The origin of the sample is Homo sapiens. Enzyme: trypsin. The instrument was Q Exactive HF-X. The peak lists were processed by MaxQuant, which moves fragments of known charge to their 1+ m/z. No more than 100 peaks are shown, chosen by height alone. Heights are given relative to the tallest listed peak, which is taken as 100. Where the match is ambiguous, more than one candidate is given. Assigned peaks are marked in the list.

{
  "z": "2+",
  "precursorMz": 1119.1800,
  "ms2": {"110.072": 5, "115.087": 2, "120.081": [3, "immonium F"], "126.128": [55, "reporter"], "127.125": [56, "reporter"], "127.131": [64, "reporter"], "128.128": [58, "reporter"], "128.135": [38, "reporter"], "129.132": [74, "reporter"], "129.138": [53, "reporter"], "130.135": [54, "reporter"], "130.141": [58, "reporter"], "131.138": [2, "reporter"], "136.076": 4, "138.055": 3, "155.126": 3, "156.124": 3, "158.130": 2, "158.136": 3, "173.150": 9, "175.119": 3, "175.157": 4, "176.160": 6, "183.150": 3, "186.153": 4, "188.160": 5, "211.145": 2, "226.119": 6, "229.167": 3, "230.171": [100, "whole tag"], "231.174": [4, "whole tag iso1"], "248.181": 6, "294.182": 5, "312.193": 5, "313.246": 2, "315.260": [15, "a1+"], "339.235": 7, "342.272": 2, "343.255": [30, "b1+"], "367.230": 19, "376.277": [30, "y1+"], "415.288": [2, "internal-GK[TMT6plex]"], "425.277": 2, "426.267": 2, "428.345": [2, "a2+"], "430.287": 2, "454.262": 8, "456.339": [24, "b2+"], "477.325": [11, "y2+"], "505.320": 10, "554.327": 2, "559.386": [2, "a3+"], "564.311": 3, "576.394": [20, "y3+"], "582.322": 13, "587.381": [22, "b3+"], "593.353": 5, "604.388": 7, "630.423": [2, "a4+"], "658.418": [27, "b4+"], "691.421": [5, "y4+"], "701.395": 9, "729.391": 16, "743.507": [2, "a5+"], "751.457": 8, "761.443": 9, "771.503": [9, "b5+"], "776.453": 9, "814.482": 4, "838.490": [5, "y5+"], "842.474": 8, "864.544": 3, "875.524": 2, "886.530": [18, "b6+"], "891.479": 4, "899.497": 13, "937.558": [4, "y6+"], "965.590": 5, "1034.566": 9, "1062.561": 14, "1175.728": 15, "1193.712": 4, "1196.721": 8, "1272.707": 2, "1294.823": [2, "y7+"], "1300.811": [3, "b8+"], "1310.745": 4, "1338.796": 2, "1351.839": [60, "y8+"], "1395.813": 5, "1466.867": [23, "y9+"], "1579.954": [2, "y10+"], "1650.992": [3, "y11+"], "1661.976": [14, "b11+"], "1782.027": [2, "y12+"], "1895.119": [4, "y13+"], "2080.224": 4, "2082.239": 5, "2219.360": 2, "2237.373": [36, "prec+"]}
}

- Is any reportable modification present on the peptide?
  Yes, the following: a TMT 6/10/11-plex tag on the N-terminus, deamidation on N6, a TMT 6/10/11-plex tag on K8 and a TMT 6/10/11-plex tag on K14.

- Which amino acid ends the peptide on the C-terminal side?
  K, that is, lysine.

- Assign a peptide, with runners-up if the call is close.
  [TMT6plex]-ILMAIN[Deamidated]GK[TMT6plex]VFDVTK[TMT6plex] [99%]